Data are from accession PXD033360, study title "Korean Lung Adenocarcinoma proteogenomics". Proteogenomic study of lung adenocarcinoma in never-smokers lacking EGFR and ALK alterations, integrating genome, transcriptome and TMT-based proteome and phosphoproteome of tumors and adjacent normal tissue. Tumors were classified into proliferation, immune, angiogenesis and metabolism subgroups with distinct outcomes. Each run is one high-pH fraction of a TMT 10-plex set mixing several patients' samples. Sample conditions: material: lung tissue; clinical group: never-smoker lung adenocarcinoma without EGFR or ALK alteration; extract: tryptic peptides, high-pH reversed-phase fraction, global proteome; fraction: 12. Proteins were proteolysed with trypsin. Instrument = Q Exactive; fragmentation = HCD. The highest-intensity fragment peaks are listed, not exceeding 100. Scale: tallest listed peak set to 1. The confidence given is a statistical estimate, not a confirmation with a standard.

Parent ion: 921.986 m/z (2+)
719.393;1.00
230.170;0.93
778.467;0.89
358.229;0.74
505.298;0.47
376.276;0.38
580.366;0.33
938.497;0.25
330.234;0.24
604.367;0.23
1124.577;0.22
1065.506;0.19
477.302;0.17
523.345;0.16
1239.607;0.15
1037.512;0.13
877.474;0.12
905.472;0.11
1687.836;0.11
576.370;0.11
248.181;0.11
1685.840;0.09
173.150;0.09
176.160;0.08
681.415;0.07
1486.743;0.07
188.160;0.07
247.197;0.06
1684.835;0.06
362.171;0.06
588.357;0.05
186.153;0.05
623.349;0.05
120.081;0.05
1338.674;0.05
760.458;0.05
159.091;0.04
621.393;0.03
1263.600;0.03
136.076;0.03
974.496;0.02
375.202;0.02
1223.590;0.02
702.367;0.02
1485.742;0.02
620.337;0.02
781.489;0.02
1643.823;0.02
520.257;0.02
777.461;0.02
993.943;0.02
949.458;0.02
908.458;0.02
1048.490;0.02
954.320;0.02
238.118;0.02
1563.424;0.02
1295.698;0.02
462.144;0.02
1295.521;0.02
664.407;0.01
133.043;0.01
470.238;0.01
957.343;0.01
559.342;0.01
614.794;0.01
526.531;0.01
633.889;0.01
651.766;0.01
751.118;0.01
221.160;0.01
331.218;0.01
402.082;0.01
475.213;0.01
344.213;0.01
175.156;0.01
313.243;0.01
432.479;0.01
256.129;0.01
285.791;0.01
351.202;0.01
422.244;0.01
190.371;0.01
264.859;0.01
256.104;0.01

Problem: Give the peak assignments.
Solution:
376.276  y1
523.345  y2
580.366  y3
681.415  y4
778.467  y5
938.497  y6
1124.577  y7
1239.607  y8
1338.674  y9
1485.742  y10
358.229  b1
505.298  b2
604.367  b3
719.393  b4
905.472  b5
1065.506  b6
1263.600  b8
760.458  y5-18
702.367  b4-17
330.234  a1
477.302  a2
576.370  a3
877.474  a5
1037.512  a6
238.118  internal-PTG-18
256.129  internal-PTG
362.171  internal-FVD
462.144  internal-DWC[Carbamidomethyl]
120.081  immonium F
133.043  immonium C(cam)
159.091  immonium W
230.170  intact tag

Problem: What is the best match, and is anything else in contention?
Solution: [TMT6plex]-QFVDWC[Carbamidomethyl]PTGFK[TMT6plex]
Confidence in the match: 0.99

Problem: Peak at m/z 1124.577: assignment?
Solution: The ion y7 gives the peak at m/z 1124.577; it corresponds to the last 7 residues (WCPTGFK), charge 1+.